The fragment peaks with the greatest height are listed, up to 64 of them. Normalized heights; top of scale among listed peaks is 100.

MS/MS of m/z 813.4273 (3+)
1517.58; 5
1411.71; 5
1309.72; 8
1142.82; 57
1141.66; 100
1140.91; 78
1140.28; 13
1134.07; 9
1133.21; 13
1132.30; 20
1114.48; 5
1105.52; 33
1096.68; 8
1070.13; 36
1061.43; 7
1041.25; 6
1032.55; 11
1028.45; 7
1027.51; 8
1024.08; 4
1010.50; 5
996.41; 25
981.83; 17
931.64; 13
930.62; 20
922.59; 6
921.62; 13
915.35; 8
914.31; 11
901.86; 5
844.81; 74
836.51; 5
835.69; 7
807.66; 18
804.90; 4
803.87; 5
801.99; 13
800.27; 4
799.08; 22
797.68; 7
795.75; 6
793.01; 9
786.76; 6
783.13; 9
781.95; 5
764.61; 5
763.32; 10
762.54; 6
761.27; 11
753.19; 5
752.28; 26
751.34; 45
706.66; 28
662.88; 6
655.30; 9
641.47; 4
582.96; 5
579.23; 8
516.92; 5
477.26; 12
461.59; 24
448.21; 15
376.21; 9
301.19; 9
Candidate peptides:
- (tmt)-AFMGDYLSC(cam)NESK(tmt)TK(tmt) - firm
Elemental formula: C98[13C]12H175N22[15N]3O32S2 | Precursor error: +0.4 ppm | Bond coverage: 12 of 14 | From protein: Myosin-3 (MYO3, P36006) | Position in protein: 783-797 | Taxon: Saccharomyces cerevisiae | Order not fixed by the main ion series: N10-E11, S12-K13
Marked peaks: {"301.19": "b1", "376.21": "y1", "448.21": "b2", "461.59": "y4++", "477.26": "y2", "579.23": "b3", "582.96": "y6++", "662.88": "y7++", "706.66": "y8++", "751.34": "b5", "752.28": "b5 M+1", "763.32": "y9++", "807.66": "precursor-H2O+++", "844.81": "y10++", "901.86": "y11++", "914.31": "b6", "915.35": "b6 M+1", "921.62": "y4", "922.59": "y4 M+1", "930.62": "y12++", "981.83": "b13++", "996.41": "y13++", "1027.51": "b7", "1114.48": "b8", "1411.71": "y8", "1517.58": "b11"}

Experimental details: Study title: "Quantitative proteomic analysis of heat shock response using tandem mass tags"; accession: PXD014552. Taxon: Saccharomyces cerevisiae. Experimental condition: run type: fraction series; method: TMT 2-plex, multinotch SPS-MS3, Orbitrap Fusion; fraction: super-fraction 12. Expect fragment mass errors of up to 0.5 m/z.